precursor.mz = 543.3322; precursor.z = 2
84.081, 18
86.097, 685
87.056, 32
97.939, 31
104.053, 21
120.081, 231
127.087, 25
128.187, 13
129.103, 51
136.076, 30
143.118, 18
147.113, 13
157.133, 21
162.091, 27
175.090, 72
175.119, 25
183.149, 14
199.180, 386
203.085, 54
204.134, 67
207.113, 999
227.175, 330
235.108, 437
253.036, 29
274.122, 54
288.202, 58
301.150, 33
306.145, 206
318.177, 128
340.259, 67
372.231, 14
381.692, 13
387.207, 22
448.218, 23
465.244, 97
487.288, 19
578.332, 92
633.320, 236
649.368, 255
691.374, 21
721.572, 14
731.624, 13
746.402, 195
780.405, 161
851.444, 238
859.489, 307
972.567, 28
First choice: ILLLSEELR
Probability correct: 0.99
Competing matches: -
Modified residues: none; Explained intensity: 39%; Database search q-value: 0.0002; Organism: Nematostella vectensis; Precursor neutral mass: 1084.650 Da
Interpreted peaks:
| m/z | ion |
|---|---|
| 175.119 | y1 |
| 288.202 | y2 |
| 633.320 | y5 |
| 746.402 | y6 |
| 859.489 | y7 |
| 972.567 | y8 |
| 227.175 | b2 |
| 340.259 | b3 |
| 199.180 | a2 |
| 86.097 | imm(L/I) |

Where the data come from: In terms of species, the sample is from Nematostella vectensis. Peptides were generated by digestion with trypsin. MS/MS acquired on Q Exactive. Peaks come from MaxQuant's processed lists, in which most multiply charged fragments are given as 1+.